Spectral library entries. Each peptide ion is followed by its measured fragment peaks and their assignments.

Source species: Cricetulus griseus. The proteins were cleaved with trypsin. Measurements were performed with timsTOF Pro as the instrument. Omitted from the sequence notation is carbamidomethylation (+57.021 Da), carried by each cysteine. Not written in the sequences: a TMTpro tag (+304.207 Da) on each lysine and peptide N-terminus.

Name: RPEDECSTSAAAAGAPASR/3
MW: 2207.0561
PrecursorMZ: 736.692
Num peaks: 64
112.086 36 immonium R-17
116.073 24
138.057 13
157.096 15
175.119 73 y1
180.095 14
229.160 53
245.120 18 y2-17
253.242 145
255.252 136
259.256 180
263.276 169
265.284 112
279.172 19
281.198 52
285.158 45 internal AAAA
297.146 14
305.160 23
315.178 51 y7(2+)
337.192 66
339.186 27
341.151 18
413.222 22 y4-17
514.218 13
558.302 25 y6
589.775 16 b7(2+)
629.335 51 y7
631.289 19 b8-18(2+)
666.297 15
670.320 16
700.374 56 y8
730.688 27 precursor-18(3+)
771.433 85
776.386 16
842.456 36 y10
929.472 25 y11
931.482 25 b5
996.472 16
1027.481 24
1039.455 37
1040.999 27
1056.735 13
1251.602 17
1280.588 24
1338.629 30 a9
1348.606 39 b9-18
1366.629 101 b9
1373.766 43
1390.825 20
1409.662 34 a10
1419.673 27 b10-18
1437.661 81 b10
1438.636 41
1471.722 59
1508.693 80 b11
1579.730 49 b12
1650.767 22 b13
2028.909 18
2035.957 22
2046.936 180
2048.949 32
2051.951 210
2074.871 33
2208.061 999 precursor
Est. probability: 0.99